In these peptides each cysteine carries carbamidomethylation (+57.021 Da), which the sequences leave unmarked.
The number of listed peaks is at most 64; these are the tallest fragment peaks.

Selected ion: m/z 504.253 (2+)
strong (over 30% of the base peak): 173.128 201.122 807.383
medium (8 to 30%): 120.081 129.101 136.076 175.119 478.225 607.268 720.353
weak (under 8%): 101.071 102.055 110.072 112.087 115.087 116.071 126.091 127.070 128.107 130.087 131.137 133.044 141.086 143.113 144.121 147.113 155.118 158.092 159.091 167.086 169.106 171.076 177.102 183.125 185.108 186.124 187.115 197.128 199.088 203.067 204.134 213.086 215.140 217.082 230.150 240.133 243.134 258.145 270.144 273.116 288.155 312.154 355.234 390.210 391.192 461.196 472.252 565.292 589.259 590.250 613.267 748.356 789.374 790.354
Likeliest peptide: SLSLESTDR
Match confidence: 0.99
Modified residues: none
Chemical formula: C40H70N12O18
Explained intensity: 66%
Cleavages seen: 6 of 8
Protein match: Serine/threonine-protein kinase MRCK alpha (CDC42BPA, Q5VT25)
Residues the ladder does not order: S1-L2, T7-D8
Peak identities:
| m/z | ion |
|---|---|
| 102.055 | E immonium |
| 112.087 | R-NH3 immonium |
| 158.092 | y1-NH3 |
| 173.128 | a2 |
| 175.119 | y1 |
| 201.122 | b2 |
| 215.140 | int. LE-CO |
| 217.082 | int. ES |
| 243.134 | int. LE |
| 270.144 | b3-H2O |
| 273.116 | y2-NH3 |
| 288.155 | b3 |
| 391.192 | y3 |
| 461.196 | y4-NH3 |
| 478.225 | y4 |
| 589.259 | y5-H2O |
| 607.268 | y5 |
| 720.353 | y6 |
| 789.374 | y7-H2O |
| 790.354 | y7-NH3 |
| 807.383 | y7 |

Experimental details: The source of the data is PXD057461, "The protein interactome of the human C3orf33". The sample was sourced from Homo sapiens. Conditions of this sample: strain: U2OS; material: cells; genotype: stable expression of 3xFlag-tagged C3orf33; treatment: anti-Flag affinity purification; medium: DMEM high glucose with 10% FBS; extract: anti-Flag bead eluate (3xFlag peptide competition). The protein sample was treated with trypsin for digestion. The mass spectrometer was Q Exactive.